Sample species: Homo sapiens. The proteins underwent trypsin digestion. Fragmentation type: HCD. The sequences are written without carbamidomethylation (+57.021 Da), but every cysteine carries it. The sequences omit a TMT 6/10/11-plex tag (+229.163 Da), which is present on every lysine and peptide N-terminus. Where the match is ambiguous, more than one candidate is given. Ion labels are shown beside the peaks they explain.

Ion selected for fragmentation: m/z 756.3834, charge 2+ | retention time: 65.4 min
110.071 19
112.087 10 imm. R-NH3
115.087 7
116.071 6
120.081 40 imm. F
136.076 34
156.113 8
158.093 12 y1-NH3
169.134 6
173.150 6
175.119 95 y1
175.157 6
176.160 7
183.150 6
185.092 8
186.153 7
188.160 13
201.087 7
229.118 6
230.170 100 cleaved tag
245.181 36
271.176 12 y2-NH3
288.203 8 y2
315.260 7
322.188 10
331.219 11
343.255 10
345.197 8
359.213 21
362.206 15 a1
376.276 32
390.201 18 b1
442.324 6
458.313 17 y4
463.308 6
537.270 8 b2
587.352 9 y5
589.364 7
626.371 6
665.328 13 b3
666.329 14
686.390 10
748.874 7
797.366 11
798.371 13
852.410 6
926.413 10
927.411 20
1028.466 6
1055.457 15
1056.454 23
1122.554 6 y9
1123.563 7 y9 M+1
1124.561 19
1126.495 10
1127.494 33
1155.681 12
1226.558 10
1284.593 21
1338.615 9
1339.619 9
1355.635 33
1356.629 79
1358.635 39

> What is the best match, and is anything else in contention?
CFQMEEAVLR 0.99

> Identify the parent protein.
Guanine nucleotide-binding protein-like 3-like protein (GNL3L, Q9NVN8), residues 152 to 161.

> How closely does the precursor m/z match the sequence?
Since the calculated m/z is 756.3810, the error works out to +3.1 ppm.

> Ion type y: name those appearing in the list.
y1, y2, y4, y5 and y9.